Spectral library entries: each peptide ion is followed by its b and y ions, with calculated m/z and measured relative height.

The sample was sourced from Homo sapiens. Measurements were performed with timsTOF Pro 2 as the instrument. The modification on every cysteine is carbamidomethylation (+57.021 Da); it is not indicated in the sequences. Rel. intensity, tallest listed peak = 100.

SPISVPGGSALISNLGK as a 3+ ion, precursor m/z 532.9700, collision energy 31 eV
204.134:50 = y2
298.176:28 = b3
317.218:33 = y3
385.208:28 = b4
484.277:27 = b5
518.293:50 = y5
631.377:100 = y6
695.372:11 = b8
744.461:30 = y7
782.404:25 = b9
815.499:48 = y8
902.531:28 = y9

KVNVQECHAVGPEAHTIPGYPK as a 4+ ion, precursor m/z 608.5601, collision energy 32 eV
498.240:53 = b8++
561.303:78 = y5
583.293:95 = b10++
605.317:100 = y11++
611.804:81 = b11++
633.828:59 = y12++
718.880:59 = y14++
724.851:58 = b13++
760.370:59 = b14++
775.435:57 = y7
858.414:14 = b7
912.494:37 = y8
1066.510:16 = b9

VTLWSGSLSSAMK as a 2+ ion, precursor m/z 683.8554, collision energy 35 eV
201.123:24 = b2
278.153:24 = y2
314.207:21 = b3
436.222:29 = y4
500.287:30 = b4
523.254:56 = y5
587.319:18 = b5
636.339:27 = y6
723.371:24 = y7
780.392:58 = y8
867.424:100 = y9
931.488:11 = b9
1018.520:10 = b10
1053.503:76 = y10
1166.587:21 = y11
1267.635:19 = y12

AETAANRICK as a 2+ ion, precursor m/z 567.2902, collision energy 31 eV
302.135:45 = b3
307.143:36 = y2
373.172:44 = b4
558.252:74 = b6
576.329:22 = y4
690.372:26 = y5
714.353:41 = b7
761.409:100 = y6
827.437:46 = b8
832.446:28 = y7
933.493:61 = y8
987.468:54 = b9
1062.536:28 = y9

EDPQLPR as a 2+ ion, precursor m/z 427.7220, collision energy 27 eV
272.172:39 = y2
385.256:70 = y3
513.314:64 = y4
583.272:19 = b5
610.367:100 = y5
725.394:15 = y6

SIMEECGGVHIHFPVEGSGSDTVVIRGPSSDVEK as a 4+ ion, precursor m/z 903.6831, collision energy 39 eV
276.155:85 = y2
332.164:29 = b3
375.224:39 = y3
461.206:71 = b4
544.291:74 = y10++
577.283:31 = y5
590.249:34 = b5
675.800:100 = b12++
749.334:70 = b13++
750.280:72 = b6
761.368:37 = y7
797.861:68 = b14++
818.389:24 = y8
823.423:74 = y16++
847.395:58 = b15++
895.450:57 = y18++
959.971:64 = y19++
974.490:38 = y9
1055.970:57 = b20++
1058.032:61 = y21++
1100.450:73 = b10
1186.643:39 = y11
1200.095:68 = y23++
1213.534:40 = b11
1501.786:15 = y14

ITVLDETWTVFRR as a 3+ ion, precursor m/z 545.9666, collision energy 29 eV
331.220:27 = y2
478.288:21 = y3
483.269:38 = y7++
547.791:35 = y8++
577.357:25 = y4
605.304:31 = y9++
661.846:41 = y10++
678.405:22 = y5
711.380:100 = y11++
761.904:24 = y12++
965.532:16 = y7
1209.601:7 = y9
1305.672:19 = b11
1322.685:12 = y10

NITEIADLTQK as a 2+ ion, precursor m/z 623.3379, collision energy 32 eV
228.134:41 = b2
329.182:56 = b3
376.219:92 = y3
458.225:46 = b4
489.303:70 = y4
571.309:39 = b5
604.330:34 = y5
642.346:43 = b6
675.367:49 = y6
757.373:28 = b7
788.451:58 = y7
870.457:21 = b8
917.494:68 = y8
1018.542:100 = y9

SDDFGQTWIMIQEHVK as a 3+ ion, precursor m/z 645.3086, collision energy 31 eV
318.093:69 = b3
377.216:37 = y6++
383.240:52 = y3
442.737:22 = y7++
465.162:46 = b4
512.283:22 = y4
522.183:33 = b5
592.318:27 = y9++
640.341:86 = y5
642.842:46 = y10++
650.242:15 = b6
706.871:4 = y11++
735.382:39 = y12++
751.289:20 = b7
753.425:57 = y6
808.916:45 = y13++
866.430:49 = y14++
884.466:100 = y7
923.943:30 = y15++
937.369:16 = b8
997.550:18 = y8
1050.453:13 = b9
1181.493:8 = b10
1183.629:23 = y9
1284.677:33 = y10

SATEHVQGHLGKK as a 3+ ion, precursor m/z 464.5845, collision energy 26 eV
223.160:56 = y4++
275.208:100 = y2
332.229:54 = y3
433.764:44 = y8++
445.313:32 = y4
502.293:61 = y9++
559.273:64 = b11++
582.372:35 = y5
617.339:55 = y11++
639.394:20 = y6
652.857:50 = y12++
753.353:33 = b7
767.452:30 = y7
810.374:44 = b8
866.521:79 = y8
1003.580:33 = y9

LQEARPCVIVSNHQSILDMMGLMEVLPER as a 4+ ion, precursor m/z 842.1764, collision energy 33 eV
401.214:46 = y3
437.229:40 = y7++
493.771:66 = y8++
514.298:100 = y4
613.367:52 = y5
742.409:76 = y6
816.917:45 = b14++
855.414:59 = b7
860.433:45 = b15++
873.450:98 = y7
916.975:43 = b16++
973.517:58 = b17++
986.534:7 = y8
1031.031:63 = b18++
1043.555:7 = y9
1067.567:7 = b9
1096.551:40 = b19++
1162.071:59 = b20++
1166.635:8 = b10
1190.582:40 = b21++
1247.124:60 = b22++
1312.644:57 = b23++

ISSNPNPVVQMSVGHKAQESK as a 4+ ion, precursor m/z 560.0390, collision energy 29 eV
414.222:63 = y7++
442.733:51 = y8++
499.251:18 = b5
535.783:80 = y10++
562.283:22 = y5
601.303:70 = y11++
613.294:60 = b6
665.333:93 = y12++
690.378:56 = y6
714.867:89 = y13++
764.401:69 = y14++
809.415:52 = b8
812.927:51 = y15++
827.437:64 = y7
838.433:68 = b16++
884.458:57 = y8
975.497:50 = y18++
983.527:17 = y9
1070.559:100 = y10
1201.599:40 = y11

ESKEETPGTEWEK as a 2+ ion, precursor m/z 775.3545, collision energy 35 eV
276.155:34 = y2
345.177:31 = b3
462.235:40 = y3
474.219:42 = b4
591.277:53 = y4
603.262:34 = b5
704.310:44 = b6
801.362:44 = b7
846.399:100 = y7
858.384:27 = b8
947.447:32 = y8
1076.490:62 = y9
1088.474:25 = b10
1205.532:27 = y10
1274.554:34 = b11